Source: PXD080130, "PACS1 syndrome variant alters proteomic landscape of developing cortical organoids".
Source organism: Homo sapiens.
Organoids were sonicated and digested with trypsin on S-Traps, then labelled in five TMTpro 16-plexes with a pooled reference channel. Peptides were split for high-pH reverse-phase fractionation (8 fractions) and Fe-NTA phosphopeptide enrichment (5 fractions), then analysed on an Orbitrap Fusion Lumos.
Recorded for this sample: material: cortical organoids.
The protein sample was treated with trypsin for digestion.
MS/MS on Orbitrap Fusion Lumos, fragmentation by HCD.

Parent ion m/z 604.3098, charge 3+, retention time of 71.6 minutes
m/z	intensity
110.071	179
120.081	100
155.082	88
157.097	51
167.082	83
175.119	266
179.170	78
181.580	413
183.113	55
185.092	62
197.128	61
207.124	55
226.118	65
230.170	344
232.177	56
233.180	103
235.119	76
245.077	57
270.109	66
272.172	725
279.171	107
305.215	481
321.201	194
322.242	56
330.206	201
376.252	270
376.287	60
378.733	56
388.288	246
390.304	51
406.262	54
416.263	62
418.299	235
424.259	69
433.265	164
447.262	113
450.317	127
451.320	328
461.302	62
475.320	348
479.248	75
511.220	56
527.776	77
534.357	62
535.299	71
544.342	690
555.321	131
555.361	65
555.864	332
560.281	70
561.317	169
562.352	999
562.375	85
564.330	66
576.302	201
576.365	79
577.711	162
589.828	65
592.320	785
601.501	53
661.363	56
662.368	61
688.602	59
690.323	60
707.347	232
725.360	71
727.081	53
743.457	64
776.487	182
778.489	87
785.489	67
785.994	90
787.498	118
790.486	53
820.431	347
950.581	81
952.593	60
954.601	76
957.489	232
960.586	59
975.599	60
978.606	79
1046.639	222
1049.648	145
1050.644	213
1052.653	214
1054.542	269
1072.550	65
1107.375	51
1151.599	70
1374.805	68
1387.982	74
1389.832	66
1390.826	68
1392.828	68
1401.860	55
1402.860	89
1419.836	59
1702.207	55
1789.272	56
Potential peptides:
  (tmtpro)-AVSPPHLDGPPS(ph)PR: 99%
PTMs: a TMTpro tag on the N-terminus and phosphorylation on S12
Molecular formula: C71[13C]7H125N20[15N]2O25P
Calculated mass: 1809.9099 Da
Error: -1.3 ppm
Explained intensity: 49%
Residues the ladder does not order: P4-H6, L7-D8, P10-S12
Peaks accounted for: imm. H 110.071, int. GP 155.082, int. SP-CO 157.097, int. SP-H2O 167.082, y1 175.119, int. SP 185.092, int. PH-CO 207.124, int. PH 235.119, int. DGP 270.109, y2 272.172, cleaved tag 305.215, b1 376.252, b6++ 447.262, b2 475.320, y9-H3PO4++ 479.248, y10-H3PO4++ 527.776, a3 534.357, y5-H3PO4 535.299, b3-H2O 544.342, int. PPHLD 560.281, b8++ 561.317, b3 562.352, y11-H3PO4++ 576.302, b9++ 589.828, y6-H3PO4 592.320, y7-H3PO4 707.347, y8-H3PO4 820.431, y9-H3PO4 957.489, y10-H3PO4 1054.542, y11-H3PO4 1151.599